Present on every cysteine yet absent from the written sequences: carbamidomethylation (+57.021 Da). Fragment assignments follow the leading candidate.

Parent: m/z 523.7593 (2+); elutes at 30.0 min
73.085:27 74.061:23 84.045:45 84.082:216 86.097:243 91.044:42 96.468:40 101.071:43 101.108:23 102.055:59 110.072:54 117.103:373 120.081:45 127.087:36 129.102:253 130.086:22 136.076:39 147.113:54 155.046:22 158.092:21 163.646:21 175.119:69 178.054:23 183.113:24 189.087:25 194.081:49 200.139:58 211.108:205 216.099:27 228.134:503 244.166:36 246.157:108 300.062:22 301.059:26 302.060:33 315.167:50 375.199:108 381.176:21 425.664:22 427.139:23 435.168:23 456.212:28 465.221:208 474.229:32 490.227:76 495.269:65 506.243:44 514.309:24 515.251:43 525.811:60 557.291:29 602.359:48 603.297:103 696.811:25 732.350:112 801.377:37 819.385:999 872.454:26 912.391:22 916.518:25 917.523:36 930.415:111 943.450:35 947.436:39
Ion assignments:
175.119  y1 +R
246.157  y2 +A
375.199  y3 +E
490.227  y4 +D
732.350  y6 +EL
819.385  y7 +S
947.436  y8 +Q
474.229  y8++
228.134  b2 +VQ
315.167  b3 +S
557.291  b5 +EL
801.377  b7 +DE
158.092  y1-NH3
930.415  y8-NH3
465.221  y8-H2O++
211.108  b2-NH3
200.139  a2
515.251  p-NH3++
216.099  internal QS
84.045  imm. E-H2O
86.097  imm. L/I
101.071  imm. Q
102.055  imm. E
First choice: VQSELDEAR (99%)
Modified residues: none; Calculated mass: 1045.5040 Da; Error: +0.0 ppm; Protein match: Nmy-1 (WBGene00095254, A0A2A6CU27); Protein positions: 1077-1085; Observed mass: 1045.504 Da; Stretches of unproven order: E4-L5

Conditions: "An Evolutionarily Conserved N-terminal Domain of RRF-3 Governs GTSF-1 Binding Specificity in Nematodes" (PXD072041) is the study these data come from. Species in the dataset: Caenorhabditis briggsae and Pristionchus pacificus. Gravid adult lysate immunoprecipitation; short SDS-PAGE run, in-gel trypsin digestion, StageTip desalting; nano-LC C18 94 min gradient on Q Exactive Plus, top 10 data-dependent acquisition, label-free quantification with MaxQuant. Sample conditions: material: whole animals (gravid adults); genotype: wild type; treatment: IgG control (rabbit IgG); time: adult; extract: immunoprecipitation. The digest was prepared with trypsin. MS/MS on Q Exactive Plus, fragmentation by HCD.